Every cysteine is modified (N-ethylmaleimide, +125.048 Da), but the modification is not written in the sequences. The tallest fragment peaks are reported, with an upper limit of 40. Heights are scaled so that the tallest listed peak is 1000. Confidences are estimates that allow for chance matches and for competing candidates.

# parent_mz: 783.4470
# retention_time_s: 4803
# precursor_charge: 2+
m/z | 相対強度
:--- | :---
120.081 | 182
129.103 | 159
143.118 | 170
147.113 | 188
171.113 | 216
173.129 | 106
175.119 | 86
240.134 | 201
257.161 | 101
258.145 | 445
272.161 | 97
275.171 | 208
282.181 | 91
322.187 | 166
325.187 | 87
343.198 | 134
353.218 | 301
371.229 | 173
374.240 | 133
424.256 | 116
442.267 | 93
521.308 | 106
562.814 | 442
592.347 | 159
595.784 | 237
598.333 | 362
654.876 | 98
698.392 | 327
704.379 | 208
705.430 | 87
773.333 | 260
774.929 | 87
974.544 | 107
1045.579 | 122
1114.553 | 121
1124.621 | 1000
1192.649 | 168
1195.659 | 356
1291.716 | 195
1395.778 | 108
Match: AVSIAPNHAIAFVQK
Probability: 0.99
Next best: none
Modified residues: none
Formula: C72H116N20O19
Monoisotopic mass: 1564.8726 Da
Precursor error: +4.4 ppm
Matched intensity: 85%
Backbone bonds with an ion: 10 of 14
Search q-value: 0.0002
Ions assigned: 1124.621 y10+, 258.145 b3+, 562.814 y10++, 598.333 y11++, 1195.659 y11+, 698.392 y13++, 353.218 b4-H2O+, 171.113 b2+, 275.171 y2+, 240.134 b3-H2O+, 1291.716 b13+, 147.113 y1+, 120.081 F immonium, 371.229 b4+, 143.118 a2+, 1192.649 b12+, 322.187 internal-HAI, 129.103 y1-H2O+, 592.347 y5+, 374.240 y3+, 1045.579 b11+, 424.256 b5-H2O+, 1395.778 y13+, 974.544 b10+, 521.308 y4+, 257.161 y2-H2O+, 654.876 y12++, 272.161 internal-SIA, 442.267 b5+, 282.181 internal-IAP, 774.929 precursor-NH3++, 705.430 y6+

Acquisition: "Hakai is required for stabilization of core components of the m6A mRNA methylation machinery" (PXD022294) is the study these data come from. Sampled organism(s): Drosophila melanogaster. Sample details: strain: S2R+; material: cells; silac mix: Hakai knockdown (heavy) vs lacZ control knockdown (light), forward. Digestion was done with trypsin. Peptides were fragmented with HCD and the spectra were recorded on Q Exactive Plus.